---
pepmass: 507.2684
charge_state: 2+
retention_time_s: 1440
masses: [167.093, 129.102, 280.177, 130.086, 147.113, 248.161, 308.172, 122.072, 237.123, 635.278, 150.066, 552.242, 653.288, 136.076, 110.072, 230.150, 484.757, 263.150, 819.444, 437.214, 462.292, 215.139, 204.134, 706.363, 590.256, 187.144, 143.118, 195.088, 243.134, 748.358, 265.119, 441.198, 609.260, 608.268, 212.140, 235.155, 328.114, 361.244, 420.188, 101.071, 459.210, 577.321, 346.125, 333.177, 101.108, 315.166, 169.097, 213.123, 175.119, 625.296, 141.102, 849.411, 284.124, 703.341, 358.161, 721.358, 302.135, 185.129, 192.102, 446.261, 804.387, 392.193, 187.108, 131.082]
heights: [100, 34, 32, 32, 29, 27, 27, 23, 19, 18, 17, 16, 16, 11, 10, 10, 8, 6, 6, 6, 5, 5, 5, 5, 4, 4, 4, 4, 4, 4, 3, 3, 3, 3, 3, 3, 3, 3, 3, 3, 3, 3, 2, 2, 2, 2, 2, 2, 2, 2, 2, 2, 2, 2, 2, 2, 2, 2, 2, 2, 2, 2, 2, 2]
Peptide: [Carbamidomethyl]-HLEDTLTK
Match probability: 0.65
Alternatives: H[Carbamidomethyl]LEDTLTK (confidence 0.20)
Neutral mass: 1012.522 Da
Fragment ions (first sequence): 167.09 a1; 129.10 y1-H2O; 280.18 a2; 130.09 y1-NH3; 147.11 y1; 248.16 y2; 308.17 b2; 635.28 b5-H2O; 552.24 b4; 653.29 b5; 110.07 H immonium; 230.15 y2-H2O; 819.44 y7; 437.21 b3; 462.29 y4; 215.14 TL internal; 706.36 y6; 187.14 TL-CO internal; 195.09 b1; 243.13 LE internal; 748.36 b6-H2O; 328.11 EDT-H2O internal; 361.24 y3; 459.21 LEDT internal; 577.32 y5; 346.13 EDT internal; 101.11 K immonium; 625.30 a5; 849.41 b7-H2O; 358.16 LED internal

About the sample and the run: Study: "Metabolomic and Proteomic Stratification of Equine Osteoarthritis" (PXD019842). The sample material stems from Equus caballus. The sample: material: synovial fluid; extract: native (no depletion). Digestion protease: trypsin. Recorded on Q Exactive.